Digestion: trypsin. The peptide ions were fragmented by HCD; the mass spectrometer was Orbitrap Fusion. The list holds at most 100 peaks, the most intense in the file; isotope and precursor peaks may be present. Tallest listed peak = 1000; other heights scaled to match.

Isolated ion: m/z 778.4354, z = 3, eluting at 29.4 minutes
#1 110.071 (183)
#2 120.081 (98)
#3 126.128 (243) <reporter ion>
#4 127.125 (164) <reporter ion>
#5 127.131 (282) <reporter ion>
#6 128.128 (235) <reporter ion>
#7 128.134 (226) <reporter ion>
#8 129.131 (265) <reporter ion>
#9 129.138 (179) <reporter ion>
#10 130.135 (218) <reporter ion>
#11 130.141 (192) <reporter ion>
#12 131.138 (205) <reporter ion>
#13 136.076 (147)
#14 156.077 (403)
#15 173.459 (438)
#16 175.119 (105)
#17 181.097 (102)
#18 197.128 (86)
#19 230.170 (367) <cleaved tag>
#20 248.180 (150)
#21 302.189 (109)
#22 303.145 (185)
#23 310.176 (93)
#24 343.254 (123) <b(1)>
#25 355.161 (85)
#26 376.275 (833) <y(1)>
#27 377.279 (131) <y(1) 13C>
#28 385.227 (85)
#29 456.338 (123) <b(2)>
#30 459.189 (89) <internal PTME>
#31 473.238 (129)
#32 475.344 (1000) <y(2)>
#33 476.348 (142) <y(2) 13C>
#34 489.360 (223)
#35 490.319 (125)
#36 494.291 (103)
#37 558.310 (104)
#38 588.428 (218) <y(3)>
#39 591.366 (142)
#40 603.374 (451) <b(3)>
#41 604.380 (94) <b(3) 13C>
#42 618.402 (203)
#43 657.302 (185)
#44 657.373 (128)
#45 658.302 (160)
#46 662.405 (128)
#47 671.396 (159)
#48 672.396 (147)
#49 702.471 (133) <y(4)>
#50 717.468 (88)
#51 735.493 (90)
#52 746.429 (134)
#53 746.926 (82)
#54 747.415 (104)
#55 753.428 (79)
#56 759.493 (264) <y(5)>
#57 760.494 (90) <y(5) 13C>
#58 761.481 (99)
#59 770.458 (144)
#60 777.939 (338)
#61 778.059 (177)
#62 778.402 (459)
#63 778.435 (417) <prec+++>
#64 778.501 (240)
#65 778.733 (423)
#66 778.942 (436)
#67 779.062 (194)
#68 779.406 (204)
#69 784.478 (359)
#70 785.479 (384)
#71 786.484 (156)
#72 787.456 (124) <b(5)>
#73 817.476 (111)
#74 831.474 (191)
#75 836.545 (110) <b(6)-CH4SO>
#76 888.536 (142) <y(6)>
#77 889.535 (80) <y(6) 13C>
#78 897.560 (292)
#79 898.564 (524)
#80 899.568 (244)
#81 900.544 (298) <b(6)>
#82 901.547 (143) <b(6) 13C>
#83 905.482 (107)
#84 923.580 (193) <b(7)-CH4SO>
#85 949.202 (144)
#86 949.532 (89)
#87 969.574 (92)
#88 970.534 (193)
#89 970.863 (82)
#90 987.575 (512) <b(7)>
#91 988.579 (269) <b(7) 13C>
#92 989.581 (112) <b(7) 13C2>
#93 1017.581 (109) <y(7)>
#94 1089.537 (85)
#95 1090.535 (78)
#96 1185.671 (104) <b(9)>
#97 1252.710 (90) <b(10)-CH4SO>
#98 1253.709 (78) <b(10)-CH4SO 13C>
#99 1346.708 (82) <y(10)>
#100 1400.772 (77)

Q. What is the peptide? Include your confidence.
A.
1. [TMT6plex]-ILM[Oxidation]PSLSPTMEEGNIVK[TMT6plex] (99%)